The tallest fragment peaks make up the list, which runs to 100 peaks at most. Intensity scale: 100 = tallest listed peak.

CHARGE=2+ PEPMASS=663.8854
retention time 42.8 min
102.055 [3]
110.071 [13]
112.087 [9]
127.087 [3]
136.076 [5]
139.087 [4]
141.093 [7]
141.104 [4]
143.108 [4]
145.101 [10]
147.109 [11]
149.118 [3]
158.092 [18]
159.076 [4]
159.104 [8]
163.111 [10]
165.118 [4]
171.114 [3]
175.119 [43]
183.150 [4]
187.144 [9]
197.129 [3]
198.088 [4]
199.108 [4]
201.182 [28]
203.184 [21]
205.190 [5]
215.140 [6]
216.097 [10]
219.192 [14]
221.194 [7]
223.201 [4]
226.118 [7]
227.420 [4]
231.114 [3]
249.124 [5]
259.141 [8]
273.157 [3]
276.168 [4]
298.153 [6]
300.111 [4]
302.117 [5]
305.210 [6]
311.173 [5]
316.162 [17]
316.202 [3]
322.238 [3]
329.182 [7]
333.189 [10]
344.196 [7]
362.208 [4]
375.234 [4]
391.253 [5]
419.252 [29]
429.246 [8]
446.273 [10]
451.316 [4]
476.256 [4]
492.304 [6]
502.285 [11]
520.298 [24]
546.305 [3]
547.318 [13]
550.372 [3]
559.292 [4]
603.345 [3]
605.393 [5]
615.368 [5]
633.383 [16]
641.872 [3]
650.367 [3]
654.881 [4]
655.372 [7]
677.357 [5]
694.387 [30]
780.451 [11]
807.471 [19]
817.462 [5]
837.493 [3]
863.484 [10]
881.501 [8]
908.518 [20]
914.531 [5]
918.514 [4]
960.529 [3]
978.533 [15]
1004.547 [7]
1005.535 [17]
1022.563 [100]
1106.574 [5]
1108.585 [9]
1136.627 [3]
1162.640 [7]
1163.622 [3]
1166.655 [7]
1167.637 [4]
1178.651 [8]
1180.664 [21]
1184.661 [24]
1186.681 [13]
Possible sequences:
#1 (itraq8)-NTIFTLGTR [99%]
Formula: C52[13C]7H99N16[15N]O17; Calculated monoisotopic mass: 1325.7610 Da; Precursor mass error: -3.6 ppm; Bond coverage: 8 of 8; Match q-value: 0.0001; Precursor neutral mass: 1325.756 Da
Annotated peaks: {"immonium R-NH3": 112.087, "y1-NH3": 158.092, "y1": 175.119, "y2-NH3": 259.141, "y2": 276.168, "whole tag": 305.210, "y3-NH3": 316.162, "y3": 333.189, "int(TIF-H2O)": 344.196, "int(TIF)": 362.208, "a1": 391.253, "b1": 419.252, "y4-NH3": 429.246, "y4": 446.273, "a2": 492.304, "b2-H2O": 502.285, "b2": 520.298, "y5": 547.318, "a3": 605.393, "b3-H2O": 615.368, "b3": 633.383, "parent-H2O(2+)": 654.881, "parent-NH3(2+)": 655.372, "y6-NH3": 677.357, "y6": 694.387, "b4": 780.451, "y7": 807.471, "b5-H2O": 863.484, "b5": 881.501, "y8": 908.518}

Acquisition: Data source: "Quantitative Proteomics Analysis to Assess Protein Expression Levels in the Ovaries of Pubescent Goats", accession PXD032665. The sample was prepared from Capra hircus. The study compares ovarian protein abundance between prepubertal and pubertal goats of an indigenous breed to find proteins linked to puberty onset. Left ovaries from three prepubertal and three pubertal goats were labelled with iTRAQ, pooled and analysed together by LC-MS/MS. The sample: strain: Anhui white goat; material: ovary; itraq mix: prepubertal and pubertal ovaries. The peptides come from proteins digested with trypsin. The instrument used was Q Exactive HF.